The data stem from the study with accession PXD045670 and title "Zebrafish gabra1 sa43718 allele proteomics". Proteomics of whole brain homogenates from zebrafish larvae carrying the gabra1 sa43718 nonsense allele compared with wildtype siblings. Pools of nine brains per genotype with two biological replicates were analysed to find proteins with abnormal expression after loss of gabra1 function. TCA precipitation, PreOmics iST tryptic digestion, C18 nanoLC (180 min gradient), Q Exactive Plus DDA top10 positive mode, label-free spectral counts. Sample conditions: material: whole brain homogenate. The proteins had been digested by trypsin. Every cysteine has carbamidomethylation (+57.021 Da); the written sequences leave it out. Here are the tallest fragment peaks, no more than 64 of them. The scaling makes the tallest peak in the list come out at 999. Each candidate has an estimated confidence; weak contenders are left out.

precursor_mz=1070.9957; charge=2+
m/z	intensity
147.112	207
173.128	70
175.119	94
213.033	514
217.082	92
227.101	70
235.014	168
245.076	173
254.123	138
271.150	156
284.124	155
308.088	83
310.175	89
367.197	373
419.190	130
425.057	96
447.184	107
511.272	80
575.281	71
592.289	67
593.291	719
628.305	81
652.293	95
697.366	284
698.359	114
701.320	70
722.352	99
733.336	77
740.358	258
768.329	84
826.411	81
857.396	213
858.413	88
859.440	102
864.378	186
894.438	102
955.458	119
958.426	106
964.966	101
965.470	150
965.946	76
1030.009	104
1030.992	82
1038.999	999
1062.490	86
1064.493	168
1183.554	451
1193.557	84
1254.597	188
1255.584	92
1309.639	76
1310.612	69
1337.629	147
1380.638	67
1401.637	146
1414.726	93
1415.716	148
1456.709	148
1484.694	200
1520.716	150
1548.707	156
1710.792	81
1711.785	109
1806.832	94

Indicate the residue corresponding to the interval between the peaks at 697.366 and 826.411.
Peak-to-peak difference 129.045; matches glutamate (E), residue mass 129.043.

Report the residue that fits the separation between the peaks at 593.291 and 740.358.
The separation is 147.067, consistent with phenylalanine (F) at residue mass 147.068.

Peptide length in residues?
It has 18 residues.

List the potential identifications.
NRPLTDEELDAM[Oxidation]FPEGYK [0.99]

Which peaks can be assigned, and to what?
147.112: y1, 254.123: b2-NH3, 271.150: b2, 284.124: int(PEG), 310.175: y2, 367.197: y3, 447.184: int(PEGY), 575.281: y5-H2O, 592.289: b10(2+), 593.291: y5, 697.366: b6, 701.320: b12(2+), 722.352: y6-H2O, 740.358: y6, 826.411: b7, 894.438: y8-CH4SO, 955.458: b8, 958.426: y8, 1038.999: p-CH4SO(2+), 1062.490: p-NH3(2+), 1183.554: b10, 1254.597: b11, 1337.629: b12-CH4SO, 1380.638: y12-CH4SO, 1401.637: b12, 1484.694: b13-CH4SO, 1548.707: b13, 1710.792: b15-CH4SO, 1711.785: b15-CH4SO M+1, 1806.832: y16-CH4SO

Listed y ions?
y1, y2, y3, y5, y6 and y8.

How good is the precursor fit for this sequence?
We calculate m/z 1070.9964, so the error is -0.7 ppm.

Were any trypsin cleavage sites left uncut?
Missed sites: 0.